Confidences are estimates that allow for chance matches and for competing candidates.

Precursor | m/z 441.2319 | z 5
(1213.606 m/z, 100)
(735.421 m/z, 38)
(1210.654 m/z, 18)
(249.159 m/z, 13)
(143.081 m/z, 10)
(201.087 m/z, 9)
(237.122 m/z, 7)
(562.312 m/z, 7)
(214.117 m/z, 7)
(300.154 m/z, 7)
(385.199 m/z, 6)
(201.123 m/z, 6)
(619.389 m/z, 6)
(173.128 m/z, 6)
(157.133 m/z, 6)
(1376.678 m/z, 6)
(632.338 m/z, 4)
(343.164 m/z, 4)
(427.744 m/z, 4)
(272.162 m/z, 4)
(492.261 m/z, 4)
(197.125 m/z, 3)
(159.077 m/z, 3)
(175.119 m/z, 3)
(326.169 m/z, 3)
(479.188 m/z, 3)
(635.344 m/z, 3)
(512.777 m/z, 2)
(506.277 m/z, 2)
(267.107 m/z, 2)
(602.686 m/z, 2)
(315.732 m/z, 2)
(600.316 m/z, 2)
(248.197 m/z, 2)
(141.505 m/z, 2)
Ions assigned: 175.12: y1 +R; 735.42: y6; 1213.61: y10; 1376.68: y11 +Y; 143.08: b2 +AA; 214.12: b3 +A; 343.16: b4 +E; 492.26: y8-H2O++; 159.08: int(SA); 173.13: int(LS-CO); 201.09: int(AE); 201.12: int(LS); 267.11: int(EH); 272.16: int(LSA); 300.15: int(AEV); 479.19: int(PDEH)
Matches: {"AAAEVLSALYPDEHPHNVLR": "highly likely"}
Chemical formula: C98H152N28O30
Theoretical neutral mass: 2201.1229 Da
From protein: Nuclear anchorage protein 1 (anc-1, Q9N4M4)
Protein's organism: Caenorhabditis elegans
Order not shown by the fragments: V5-L9, P11-H14, P15-L19

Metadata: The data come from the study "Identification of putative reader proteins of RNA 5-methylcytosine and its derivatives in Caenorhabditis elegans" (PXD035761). The sample was prepared from Caenorhabditis elegans. The sample: material: whole worm lysate, RNA bait pulldown; time: gravid adult; medium: NGM plates with E. coli HB101. The enzyme used for digestion was trypsin. Run on Q Exactive. Processing: isotope clusters collapsed and converted to charge 1; other peaks left as measured.